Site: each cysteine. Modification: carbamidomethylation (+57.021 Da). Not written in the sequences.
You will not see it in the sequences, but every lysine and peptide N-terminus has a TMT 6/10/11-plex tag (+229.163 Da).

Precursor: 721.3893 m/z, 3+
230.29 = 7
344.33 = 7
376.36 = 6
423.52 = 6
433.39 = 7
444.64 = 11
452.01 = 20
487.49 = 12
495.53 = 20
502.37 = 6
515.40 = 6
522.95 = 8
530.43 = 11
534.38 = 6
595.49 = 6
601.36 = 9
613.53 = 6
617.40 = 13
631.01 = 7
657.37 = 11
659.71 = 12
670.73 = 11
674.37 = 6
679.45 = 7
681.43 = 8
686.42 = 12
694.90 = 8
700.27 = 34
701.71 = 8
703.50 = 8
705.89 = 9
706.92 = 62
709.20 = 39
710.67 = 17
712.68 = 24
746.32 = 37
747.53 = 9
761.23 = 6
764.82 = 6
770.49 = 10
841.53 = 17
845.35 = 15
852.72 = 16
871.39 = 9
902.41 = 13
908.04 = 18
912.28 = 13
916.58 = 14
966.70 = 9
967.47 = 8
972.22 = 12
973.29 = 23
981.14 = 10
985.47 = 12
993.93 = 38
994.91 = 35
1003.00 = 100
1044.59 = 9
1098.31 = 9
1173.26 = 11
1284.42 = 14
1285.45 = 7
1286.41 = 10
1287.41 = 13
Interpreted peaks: y5 674.37 | y8++ +TTL 495.53 | y10++ +AE 595.49 | y11++ +A 631.01 | y12++ +G 659.71 | y13++ +V 709.20 | y16++ +SAE 852.72 | b4 617.40 | b5 +E 746.32 | b6 +V 845.35 | b7 +G 902.41 | b9 +AA 1044.59 | b9++ 522.95 | b12-H2O++ 679.45 | b17-H2O++ 985.47 | y17++ or b16++ 916.58
Peptide: TQSAEVGAAETTLTELRR (secure, 99%)
Matched intensity: 25% | Organism: Homo sapiens | Precursor neutral mass: 2161.146 Da | Peptide ends: one end was not made by the enzyme

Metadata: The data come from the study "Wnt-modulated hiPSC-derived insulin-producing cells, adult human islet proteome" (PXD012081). Sample species: Homo sapiens. Cells and islets lysed, FASP digestion, TMT 11-plex labelling, offline basic pH reversed-phase fractionation into 12 fractions; nanoLC (Accucore C18, 2.5 h gradient) on Orbitrap Fusion with multi-notch SPS-MS3 quantification. Digestion of the proteins employed trypsin. Spectra were acquired by CID fragmentation; the instrument was Orbitrap Fusion. The fragment scans are low resolution (about ±0.5 m/z).